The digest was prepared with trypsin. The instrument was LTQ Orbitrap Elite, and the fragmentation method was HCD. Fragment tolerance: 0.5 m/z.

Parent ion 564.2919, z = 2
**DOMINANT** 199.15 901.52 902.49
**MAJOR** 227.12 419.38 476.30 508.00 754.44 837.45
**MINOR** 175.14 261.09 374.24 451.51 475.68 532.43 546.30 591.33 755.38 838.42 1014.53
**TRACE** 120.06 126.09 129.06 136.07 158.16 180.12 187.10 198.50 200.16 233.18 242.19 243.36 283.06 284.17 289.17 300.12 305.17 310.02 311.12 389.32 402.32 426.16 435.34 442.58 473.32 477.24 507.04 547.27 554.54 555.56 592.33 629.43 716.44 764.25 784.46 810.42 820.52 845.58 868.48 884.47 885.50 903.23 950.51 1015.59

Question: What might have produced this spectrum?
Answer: IIM[+15.9949]YDSTLR
P(correct): 0.99

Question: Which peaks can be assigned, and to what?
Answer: imm Y = 136.07, y(1)-NH3 = 158.16, y(1) = 175.14, a(2) = 199.15, b(2) = 227.12, b(3) = 374.24, y(3) = 389.32, y(7)^2+ = 451.51, y(4) = 476.30, y(4) 13C = 477.24, y(8)^2+ = 508.00, y(5) = 591.33, y(5) 13C = 592.33, y(6) = 754.44, y(6) 13C = 755.38, y(7)-NH3 = 884.47, y(7) = 901.52, y(8) = 1014.53, y(8) 13C = 1015.59